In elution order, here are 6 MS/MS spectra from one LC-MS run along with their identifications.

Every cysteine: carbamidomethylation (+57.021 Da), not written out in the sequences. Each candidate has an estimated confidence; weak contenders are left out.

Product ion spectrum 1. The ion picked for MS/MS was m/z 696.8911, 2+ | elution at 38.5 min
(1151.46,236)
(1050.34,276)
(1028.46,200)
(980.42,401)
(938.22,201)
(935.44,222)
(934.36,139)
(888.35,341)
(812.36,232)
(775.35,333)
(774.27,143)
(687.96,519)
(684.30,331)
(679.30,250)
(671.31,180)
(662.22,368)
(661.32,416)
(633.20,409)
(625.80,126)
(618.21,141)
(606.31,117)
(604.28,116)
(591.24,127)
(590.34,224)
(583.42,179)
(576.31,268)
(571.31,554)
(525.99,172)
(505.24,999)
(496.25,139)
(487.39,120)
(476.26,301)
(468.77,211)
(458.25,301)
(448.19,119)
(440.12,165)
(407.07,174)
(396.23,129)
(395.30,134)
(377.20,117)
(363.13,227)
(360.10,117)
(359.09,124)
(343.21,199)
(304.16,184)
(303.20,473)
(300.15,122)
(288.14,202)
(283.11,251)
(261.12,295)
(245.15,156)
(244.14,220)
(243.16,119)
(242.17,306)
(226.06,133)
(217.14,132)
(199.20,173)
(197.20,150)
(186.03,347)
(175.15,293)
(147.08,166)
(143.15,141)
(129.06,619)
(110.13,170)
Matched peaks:
- 147.08: y1 +K
- 261.12: y2 +N
- 505.24: y4 +PF
- 618.21: y5 +I
- 980.42: y8 +PQH
- 583.42: y10^2 +GK
- 775.35: b7
- 888.35: b8 +I
- 129.06: y1-H2O
- 687.96: p-H2O^2
- 110.13: immonium H
What it could be:
  LNGKPQHIPFNK, 0.99
Molecular formula: C64H101N19O16
Bonds covered: 6 of 11
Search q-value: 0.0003

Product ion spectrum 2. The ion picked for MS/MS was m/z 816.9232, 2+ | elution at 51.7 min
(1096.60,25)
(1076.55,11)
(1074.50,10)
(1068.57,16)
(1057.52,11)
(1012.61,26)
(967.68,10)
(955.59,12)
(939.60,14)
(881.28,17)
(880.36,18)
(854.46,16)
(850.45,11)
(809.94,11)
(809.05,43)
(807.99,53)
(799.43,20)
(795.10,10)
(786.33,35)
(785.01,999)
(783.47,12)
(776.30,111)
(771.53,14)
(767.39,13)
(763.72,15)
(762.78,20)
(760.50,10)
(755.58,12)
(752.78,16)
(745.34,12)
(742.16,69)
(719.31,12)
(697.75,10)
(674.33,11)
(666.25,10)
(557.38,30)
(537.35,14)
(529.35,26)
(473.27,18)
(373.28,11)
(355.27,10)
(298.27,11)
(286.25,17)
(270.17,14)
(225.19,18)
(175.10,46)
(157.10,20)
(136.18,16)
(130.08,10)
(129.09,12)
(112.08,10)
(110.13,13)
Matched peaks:
- 175.10: y1 +R
- 557.38: b5
- 1096.60: b10
- 157.10: y1-H2O
- 529.35: a5
- 807.99: p-H2O^2
What it could be:
  RISTVPEAIEM[+15.9949]QSR, 0.90
Molecular formula: C67H117N21O24S
Bonds covered: 3 of 13
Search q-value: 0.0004

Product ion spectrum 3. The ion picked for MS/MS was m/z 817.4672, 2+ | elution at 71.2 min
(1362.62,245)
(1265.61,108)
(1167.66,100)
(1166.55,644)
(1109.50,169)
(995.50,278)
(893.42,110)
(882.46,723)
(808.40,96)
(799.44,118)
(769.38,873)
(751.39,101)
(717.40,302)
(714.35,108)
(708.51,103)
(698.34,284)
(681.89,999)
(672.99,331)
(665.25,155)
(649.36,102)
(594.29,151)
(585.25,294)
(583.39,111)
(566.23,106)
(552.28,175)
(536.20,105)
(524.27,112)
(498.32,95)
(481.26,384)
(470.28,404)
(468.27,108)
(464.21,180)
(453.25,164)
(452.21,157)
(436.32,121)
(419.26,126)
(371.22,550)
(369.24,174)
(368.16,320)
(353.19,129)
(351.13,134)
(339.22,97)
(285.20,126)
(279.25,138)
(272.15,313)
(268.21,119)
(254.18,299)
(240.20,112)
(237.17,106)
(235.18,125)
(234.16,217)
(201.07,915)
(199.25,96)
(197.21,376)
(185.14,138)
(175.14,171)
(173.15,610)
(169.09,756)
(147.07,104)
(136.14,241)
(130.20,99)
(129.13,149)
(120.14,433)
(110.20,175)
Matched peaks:
- 147.07: y1 +K
- 234.16: y2 +S
- 371.22: y3 +H
- 470.28: y4 +V
- 585.25: y5 +D
- 698.34: y6 +L
- 769.38: y7 +A
- 882.46: y8 +I
- 995.50: y9 +L
- 498.32: y9^2
- 1109.50: y10 +N
- 1166.55: y11 +G
- 1265.61: y12 +V
- 1362.62: y13 +P
- 681.89: y13^2
- 717.40: y14^2 +A
- 201.07: b2 +SL
- 272.15: b3 +A
- 468.27: b5 +PV
- 129.13: y1-H2O
- 353.19: y3-H2O
- 452.21: y4-H2O
- 453.25: y4-NH3
- 751.39: y7-H2O
- 672.99: y13-H2O^2
- 708.51: y14-H2O^2
- 254.18: b3-H2O
- 351.13: b4-H2O
- 173.15: a2
- 808.40: p-H2O^2
- 1167.66: y11 M+1
What it could be:
  SLAPVGNLIALDVHSK, 0.99
Molecular formula: C73H124N20O22
Bonds covered: 14 of 15
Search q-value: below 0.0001

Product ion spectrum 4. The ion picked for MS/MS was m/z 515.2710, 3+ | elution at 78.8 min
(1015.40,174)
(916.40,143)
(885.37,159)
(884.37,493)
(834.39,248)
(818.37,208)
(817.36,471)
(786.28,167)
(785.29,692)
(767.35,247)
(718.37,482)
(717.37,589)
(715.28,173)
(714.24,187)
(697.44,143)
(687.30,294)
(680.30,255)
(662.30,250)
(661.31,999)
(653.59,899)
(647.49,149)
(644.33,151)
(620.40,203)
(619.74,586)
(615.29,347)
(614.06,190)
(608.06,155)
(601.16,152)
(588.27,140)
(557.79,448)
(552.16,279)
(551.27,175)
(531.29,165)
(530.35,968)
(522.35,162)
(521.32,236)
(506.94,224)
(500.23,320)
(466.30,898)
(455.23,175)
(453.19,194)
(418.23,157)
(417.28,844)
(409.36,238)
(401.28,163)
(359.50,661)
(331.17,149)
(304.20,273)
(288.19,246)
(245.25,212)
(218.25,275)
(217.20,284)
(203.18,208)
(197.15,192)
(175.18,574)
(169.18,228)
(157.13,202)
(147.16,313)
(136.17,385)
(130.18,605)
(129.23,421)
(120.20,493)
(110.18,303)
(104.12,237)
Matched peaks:
- 147.16: y1 +K
- 521.32: y5
- 620.40: y6 +V
- 717.37: y7 +P
- 359.50: y7^2
- 551.27: b5
- 714.24: b6 +Y
- 120.20: immonium F
- 136.17: immonium Y
What it could be:
  GGCYIYIPVGFVAK, 0.99
Molecular formula: C74H110N16O18S
Bonds covered: 6 of 13
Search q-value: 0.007

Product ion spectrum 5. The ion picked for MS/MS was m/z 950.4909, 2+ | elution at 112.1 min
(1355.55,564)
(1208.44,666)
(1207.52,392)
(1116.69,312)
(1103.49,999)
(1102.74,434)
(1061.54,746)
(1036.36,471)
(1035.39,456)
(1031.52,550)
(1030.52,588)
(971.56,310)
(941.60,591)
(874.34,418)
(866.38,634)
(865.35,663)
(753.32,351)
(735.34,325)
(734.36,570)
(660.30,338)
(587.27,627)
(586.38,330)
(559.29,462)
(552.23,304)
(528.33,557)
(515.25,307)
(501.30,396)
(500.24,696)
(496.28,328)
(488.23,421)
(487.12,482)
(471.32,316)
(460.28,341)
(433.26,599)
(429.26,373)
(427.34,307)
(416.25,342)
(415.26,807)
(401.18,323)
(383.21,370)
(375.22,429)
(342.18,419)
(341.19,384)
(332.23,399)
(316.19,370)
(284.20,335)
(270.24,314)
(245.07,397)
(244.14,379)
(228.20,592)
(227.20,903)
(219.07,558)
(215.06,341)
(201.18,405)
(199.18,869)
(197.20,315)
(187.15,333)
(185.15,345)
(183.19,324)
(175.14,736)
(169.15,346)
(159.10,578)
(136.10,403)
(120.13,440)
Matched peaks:
- 175.14: y1 +R
- 500.24: y4 +PLD
- 587.27: y5 +S
- 734.36: y6 +F
- 865.35: y7 +M
- 1035.39: y9 +GI
- 1207.52: y11 +GD
- 219.07: b2 +AF
- 332.23: b3 +L
- 433.26: b4 +T
- 528.33: b5-H2O
- 941.60: p-H2O^2
- 120.13: immonium F
- 735.34: y6 M+1
What it could be:
  AFLTLFGDGIMFSPLDR, 0.99
Molecular formula: C89H134N20O24S
Bonds covered: 10 of 16
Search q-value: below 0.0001

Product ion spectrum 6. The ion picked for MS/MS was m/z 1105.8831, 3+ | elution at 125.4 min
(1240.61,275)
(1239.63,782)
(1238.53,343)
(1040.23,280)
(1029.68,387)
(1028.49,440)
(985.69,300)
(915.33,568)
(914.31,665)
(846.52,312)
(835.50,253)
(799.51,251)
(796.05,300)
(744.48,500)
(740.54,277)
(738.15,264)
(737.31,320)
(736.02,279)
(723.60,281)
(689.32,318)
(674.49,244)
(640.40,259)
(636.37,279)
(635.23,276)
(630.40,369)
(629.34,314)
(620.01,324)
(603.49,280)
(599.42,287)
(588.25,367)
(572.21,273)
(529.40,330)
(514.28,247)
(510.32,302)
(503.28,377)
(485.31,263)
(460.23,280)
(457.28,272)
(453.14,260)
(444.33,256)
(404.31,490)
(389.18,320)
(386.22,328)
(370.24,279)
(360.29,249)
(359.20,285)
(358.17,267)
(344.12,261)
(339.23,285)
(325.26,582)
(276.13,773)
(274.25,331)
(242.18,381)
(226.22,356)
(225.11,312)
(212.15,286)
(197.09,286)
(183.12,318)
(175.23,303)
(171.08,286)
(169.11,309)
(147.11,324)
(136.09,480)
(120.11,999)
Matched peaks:
- 147.11: y1 +K
- 276.13: y2 +E
- 404.31: y3 +Q
- 503.28: y4 +V
- 689.32: y5 +W
- 914.31: y7 +PQ
- 1028.49: y8 +N
- 1238.53: y10 +PI
- 620.01: y10^2
- 370.24: b5
- 737.31: b14^2
- 485.31: y4-H2O
- 453.14: b6-H2O
- 120.11: immonium F
What it could be:
  GASPGTFLHSLFEELDFTQPINPQWVQEK, 0.90
Molecular formula: C153H223N37O46
Bonds covered: 10 of 28
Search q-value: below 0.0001

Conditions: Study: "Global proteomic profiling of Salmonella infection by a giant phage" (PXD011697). The sample originates from Salmonella phage SPN3US. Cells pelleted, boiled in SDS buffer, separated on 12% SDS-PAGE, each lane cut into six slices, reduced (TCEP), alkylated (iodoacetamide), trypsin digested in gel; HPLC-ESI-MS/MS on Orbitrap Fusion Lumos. Protease for the digest: trypsin. Which instrument? Orbitrap Fusion Lumos. Fragment masses are of low resolution, good to about 0.5 m/z.